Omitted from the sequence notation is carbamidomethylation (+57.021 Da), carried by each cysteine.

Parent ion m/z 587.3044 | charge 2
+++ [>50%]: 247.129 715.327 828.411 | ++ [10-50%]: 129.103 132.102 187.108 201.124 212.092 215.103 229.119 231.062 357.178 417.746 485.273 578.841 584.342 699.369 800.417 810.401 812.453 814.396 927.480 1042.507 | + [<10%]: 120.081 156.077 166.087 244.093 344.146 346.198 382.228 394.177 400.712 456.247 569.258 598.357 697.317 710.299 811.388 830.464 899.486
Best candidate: DDLKDQIVDL - 99%
Modifications: none | Molecular formula: C50H84N12O20 | Calculated monoisotopic mass: 1172.5925 Da | Explained intensity: 72% | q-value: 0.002 | Organism: Homo sapiens | Cleavage: one end was not made by the enzyme
What each peak is: 247.129 y2 | 715.327 b6 | 828.411 b7 | 132.102 y1 | 215.103 internal VD | 927.480 b8 | 229.119 y2-H2O | 1042.507 b9 | 485.273 internal LKDQ | 357.178 internal DQI | 800.417 a7 | 187.108 internal VD-CO | 810.401 b7-H2O | 812.453 y7-H2O | 231.062 b2 | 244.093 internal DQ | 456.247 internal DQIV | 811.388 b7-NH3 | 830.464 y7 | 569.258 b5-H2O | 899.486 a8 | 697.317 b6-H2O | 346.198 y3 | 344.146 b3

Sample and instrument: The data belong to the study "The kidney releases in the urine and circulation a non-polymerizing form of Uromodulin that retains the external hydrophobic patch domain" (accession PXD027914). Taxonomy: Homo sapiens. The peptides result from digestion with chymotrypsin. Which fragmentation method? HCD.